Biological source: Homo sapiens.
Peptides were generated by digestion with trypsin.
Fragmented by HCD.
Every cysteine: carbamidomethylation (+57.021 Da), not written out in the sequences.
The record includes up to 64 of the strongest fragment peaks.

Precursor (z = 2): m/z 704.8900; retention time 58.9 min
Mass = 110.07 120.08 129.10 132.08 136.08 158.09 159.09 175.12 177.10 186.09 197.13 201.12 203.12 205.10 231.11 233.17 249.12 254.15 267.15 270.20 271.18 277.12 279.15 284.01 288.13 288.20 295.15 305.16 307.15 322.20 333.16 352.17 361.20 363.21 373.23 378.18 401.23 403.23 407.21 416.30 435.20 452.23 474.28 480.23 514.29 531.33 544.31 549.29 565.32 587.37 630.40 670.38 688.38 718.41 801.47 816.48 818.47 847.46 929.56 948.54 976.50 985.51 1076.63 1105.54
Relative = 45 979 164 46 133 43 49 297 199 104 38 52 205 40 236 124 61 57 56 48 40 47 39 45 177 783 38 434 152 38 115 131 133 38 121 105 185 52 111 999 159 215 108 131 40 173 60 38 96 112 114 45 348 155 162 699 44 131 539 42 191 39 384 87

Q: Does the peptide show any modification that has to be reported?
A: No reportable modification.

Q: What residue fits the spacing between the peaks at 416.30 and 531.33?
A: With a residue mass of 115.03, aspartate (D) matches the gap of 115.03.

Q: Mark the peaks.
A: 120.08 = immonium F; 129.10 = y1-H2O; 158.09 = a3; 159.09 = immonium W; 177.10 = internal GF-CO; 186.09 = b3; 205.10 = internal GF; 267.15 = internal FF-CO; 270.20 = internal LR; 295.15 = internal FF; 305.16 = a4; 333.16 = b4; 352.17 = internal GFF; 416.30 = y3; 452.23 = a5; 480.23 = b5; 531.33 = y4; 630.40 = y5; 816.48 = y6; 929.56 = y7; 1076.63 = y8

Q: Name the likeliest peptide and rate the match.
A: GAGFFIWVDLRK (0.90)